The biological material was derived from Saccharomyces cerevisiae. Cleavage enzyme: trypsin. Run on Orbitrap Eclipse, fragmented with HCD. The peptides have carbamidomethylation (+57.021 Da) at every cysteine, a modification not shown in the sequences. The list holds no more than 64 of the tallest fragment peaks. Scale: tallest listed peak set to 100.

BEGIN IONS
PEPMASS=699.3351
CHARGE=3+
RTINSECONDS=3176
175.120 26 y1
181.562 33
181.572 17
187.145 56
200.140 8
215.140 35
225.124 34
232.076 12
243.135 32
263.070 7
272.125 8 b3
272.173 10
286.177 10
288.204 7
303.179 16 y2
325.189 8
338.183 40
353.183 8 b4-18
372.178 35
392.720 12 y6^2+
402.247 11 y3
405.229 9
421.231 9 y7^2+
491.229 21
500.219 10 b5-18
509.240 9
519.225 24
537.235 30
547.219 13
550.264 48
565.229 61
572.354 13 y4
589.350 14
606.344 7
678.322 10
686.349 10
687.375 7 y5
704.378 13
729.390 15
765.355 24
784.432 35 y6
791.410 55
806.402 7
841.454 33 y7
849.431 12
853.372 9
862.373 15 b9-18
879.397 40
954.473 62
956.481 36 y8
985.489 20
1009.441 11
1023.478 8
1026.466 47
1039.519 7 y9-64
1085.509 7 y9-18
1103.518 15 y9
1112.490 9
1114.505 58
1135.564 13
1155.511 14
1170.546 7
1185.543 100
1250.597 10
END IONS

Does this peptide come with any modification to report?
Yes, oxidation on M5, oxidation on M11 and acetylation on K16.

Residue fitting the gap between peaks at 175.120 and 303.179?
The match is glutamine (Q): gap 128.059, residue mass 128.059.

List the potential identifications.
EAAVM(ox)AFGSIM(ox)DGPDK(ac)VQR (99%)

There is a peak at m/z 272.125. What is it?
Identity of m/z 272.125: b3 - the first 3 residues (EAA), charge 1+.